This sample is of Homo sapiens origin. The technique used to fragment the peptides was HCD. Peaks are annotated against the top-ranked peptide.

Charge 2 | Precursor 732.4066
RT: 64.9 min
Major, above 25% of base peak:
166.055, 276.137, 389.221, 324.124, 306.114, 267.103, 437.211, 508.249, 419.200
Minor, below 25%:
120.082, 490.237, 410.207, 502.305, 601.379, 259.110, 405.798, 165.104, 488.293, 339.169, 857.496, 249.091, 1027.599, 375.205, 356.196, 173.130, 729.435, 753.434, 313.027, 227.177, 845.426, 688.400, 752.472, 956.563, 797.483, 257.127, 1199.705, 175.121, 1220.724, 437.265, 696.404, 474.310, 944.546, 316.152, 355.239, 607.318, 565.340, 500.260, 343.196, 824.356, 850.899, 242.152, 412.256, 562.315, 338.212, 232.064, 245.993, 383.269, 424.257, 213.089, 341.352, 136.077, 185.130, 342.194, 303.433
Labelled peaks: y1 166.06, y2 267.10, y3 324.12, y4 437.21, y5 508.25, y6 607.32, b2 276.14, b3 389.22, b4 502.31, b5 601.38, b6 729.44, b7 857.50, b8 956.56, b9 1027.60, y2-H2O 249.09, y3-H2O 306.11, y4-H2O 419.20, y5-H2O 490.24, y8-H2O 845.43, b2-NH3 259.11, a4 474.31, int AL 185.13, int LL 227.18, int QL 242.15, int QQ 257.13, int QLL 355.24, int VQQ 356.20, int QVAL 412.26, immonium F 120.08
Putative peptide: FQLLVQQVALGTM(+15.99)
ID confidence: 0.99
Modified residues: oxidation on M13; Molecular formula: C66H110N16O19S; Monoisotopic mass: 1462.7854 Da; Error: +9.1 ppm; Share of listed intensity explained: 74%; Backbone bonds with an ion: 11 of 12; Taxon: Homo sapiens; Measured neutral mass: 1462.799 Da; Order not shown by the fragments: F1-Q2